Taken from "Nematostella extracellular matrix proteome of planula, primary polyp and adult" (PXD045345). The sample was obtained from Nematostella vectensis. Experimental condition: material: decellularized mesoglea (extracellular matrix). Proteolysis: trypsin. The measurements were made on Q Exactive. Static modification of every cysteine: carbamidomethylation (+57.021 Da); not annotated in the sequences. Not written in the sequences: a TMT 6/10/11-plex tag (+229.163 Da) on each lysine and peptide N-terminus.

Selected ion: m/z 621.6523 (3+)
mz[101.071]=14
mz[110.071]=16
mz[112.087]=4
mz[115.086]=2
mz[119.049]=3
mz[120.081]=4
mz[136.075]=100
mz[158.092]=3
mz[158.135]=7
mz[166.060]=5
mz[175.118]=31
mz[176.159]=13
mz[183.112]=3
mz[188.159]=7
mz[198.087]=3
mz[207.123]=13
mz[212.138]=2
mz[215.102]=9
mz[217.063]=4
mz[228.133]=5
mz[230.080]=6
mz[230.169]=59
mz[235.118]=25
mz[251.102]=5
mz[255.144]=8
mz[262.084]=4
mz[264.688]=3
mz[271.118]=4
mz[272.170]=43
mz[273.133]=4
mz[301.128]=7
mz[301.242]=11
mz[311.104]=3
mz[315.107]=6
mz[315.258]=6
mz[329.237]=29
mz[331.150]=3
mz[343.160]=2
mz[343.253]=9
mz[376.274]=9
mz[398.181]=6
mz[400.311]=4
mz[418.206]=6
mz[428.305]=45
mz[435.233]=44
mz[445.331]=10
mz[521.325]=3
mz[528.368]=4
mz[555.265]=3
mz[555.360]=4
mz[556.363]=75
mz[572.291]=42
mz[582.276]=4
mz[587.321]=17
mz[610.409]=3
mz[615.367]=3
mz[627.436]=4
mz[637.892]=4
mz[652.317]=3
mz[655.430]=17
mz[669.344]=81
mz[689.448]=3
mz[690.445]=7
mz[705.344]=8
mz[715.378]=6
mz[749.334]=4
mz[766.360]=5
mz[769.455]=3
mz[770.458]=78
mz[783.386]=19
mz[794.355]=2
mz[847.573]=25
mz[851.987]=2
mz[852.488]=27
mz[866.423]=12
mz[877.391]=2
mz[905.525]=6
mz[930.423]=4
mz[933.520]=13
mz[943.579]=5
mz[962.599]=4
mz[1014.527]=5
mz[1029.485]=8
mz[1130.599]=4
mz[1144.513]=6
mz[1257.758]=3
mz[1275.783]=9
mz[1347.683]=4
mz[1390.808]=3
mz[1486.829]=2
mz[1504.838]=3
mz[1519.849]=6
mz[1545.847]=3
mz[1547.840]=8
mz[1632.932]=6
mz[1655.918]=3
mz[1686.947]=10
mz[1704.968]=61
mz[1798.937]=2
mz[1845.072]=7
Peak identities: 175.118 (y1 +R); 272.170 (y2 +P); 435.233 (y3 +Y); 572.291 (y4 +H); 669.344 (y5 +P); 783.386 (y6 +N); 930.423 (y7 +M[+15.9949]); 329.237 (b1 +V); 428.305 (b2 +V); 556.363 (b3 +Q); 655.430 (b4 +V); 770.458 (b5 +D); 933.520 (b6 +Y); 158.092 (y1-NH3); 255.144 (y2-NH3); 418.206 (y3-NH3); 555.265 (y4-NH3); 652.317 (y5-NH3); 766.360 (y6-NH3); 866.423 (y7-CH4SO); 1029.485 (y8-CH4SO); 1144.513 (y9-CH4SO); 1130.599 (b8-CH4SO); 301.242 (a1); 400.311 (a2); 528.368 (a3); 627.436 (a4); 905.525 (a6); 207.123 (internal-PH-CO); 215.102 (internal-VD); 228.133 (internal-VQ); 235.118 (internal-PH); 262.084 (internal-M[+15.9949]N); 273.133 (internal-HY-CO); 301.128 (internal-HY); 311.104 (internal-YM[+15.9949]); 343.160 (internal-QVD); 398.181 (internal-PHY); 101.071 (Q immonium); 110.071 (H immonium); 112.087 (R-NH3 immonium); 136.075 (Y immonium); 230.169 (whole tag)
Possible sequences:
1) VVQVDYM[+15.9949]NPHYPR	99%
PTMs: oxidation on M7
Molecular formula: C81[13C]4H128N21[15N]O23S
Monoisotopic mass: 1861.9348 Da
Explained intensity: 69%
Bond coverage: 12 of 12
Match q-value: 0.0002
Protein's organism: Nematostella vectensis
Residues the ladder does not order: none